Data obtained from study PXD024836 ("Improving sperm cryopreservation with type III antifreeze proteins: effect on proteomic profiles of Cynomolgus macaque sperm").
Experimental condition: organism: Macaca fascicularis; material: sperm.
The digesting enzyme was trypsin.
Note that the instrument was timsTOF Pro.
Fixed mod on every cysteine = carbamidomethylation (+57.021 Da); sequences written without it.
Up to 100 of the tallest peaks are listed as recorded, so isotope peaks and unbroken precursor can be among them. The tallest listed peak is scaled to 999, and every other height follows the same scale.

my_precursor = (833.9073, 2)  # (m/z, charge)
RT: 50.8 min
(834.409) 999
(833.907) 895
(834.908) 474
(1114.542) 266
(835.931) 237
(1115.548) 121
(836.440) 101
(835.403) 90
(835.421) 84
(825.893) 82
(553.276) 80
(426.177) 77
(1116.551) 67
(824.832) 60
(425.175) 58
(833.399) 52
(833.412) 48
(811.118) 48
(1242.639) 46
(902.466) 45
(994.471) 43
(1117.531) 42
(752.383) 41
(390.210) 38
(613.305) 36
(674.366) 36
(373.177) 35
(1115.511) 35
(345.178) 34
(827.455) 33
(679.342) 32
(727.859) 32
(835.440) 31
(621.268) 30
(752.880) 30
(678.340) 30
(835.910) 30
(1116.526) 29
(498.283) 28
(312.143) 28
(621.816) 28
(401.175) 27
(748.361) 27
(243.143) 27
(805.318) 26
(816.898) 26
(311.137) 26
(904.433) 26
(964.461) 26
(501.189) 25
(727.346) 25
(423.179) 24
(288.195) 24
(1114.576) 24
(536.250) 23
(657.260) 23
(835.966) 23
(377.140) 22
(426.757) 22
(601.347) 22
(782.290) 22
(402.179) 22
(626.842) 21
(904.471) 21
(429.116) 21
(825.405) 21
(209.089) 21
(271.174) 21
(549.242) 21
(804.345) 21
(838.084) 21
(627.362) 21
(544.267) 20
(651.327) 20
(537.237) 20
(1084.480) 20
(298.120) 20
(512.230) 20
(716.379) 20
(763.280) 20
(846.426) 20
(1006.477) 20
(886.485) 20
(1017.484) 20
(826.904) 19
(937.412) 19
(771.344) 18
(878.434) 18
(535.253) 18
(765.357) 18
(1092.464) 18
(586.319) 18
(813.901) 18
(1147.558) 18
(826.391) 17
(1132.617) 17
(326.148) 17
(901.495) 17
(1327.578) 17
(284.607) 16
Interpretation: YFNKPDIDAWELR (very high)
Modified residues: none | Calculated mass: 1665.8151 Da | Error: -9.0 ppm | Matched intensity: 60% | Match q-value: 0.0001 | Cleavage: one end was not made by the enzyme | Stretches of unproven order: A9-R13
Marked peaks:
- y2-NH3, 271.174
- b2, 311.137
- FNK internal, 390.210
- b3, 425.175
- PDIDA internal, 512.230
- b4-H2O, 535.253
- b4-NH3, 536.250
- b4, 553.276
- y10-NH3(2+), 613.305
- y10(2+), 621.816
- y5, 674.366
- y12(2+), 752.383
- y12(2+) isotope, 752.880
- b6, 765.357
- prec-NH3(2+), 825.405
- prec(2+), 833.907
- prec(2+) isotope, 834.409
- prec(2+) 2nd isotope, 834.908
- prec(2+) 3rd isotope, 835.403
- b7, 878.434
- y7, 902.466
- y8, 1017.484
- y9, 1114.542
- y9 isotope, 1115.548
- y9 2nd isotope, 1116.551
- y10, 1242.639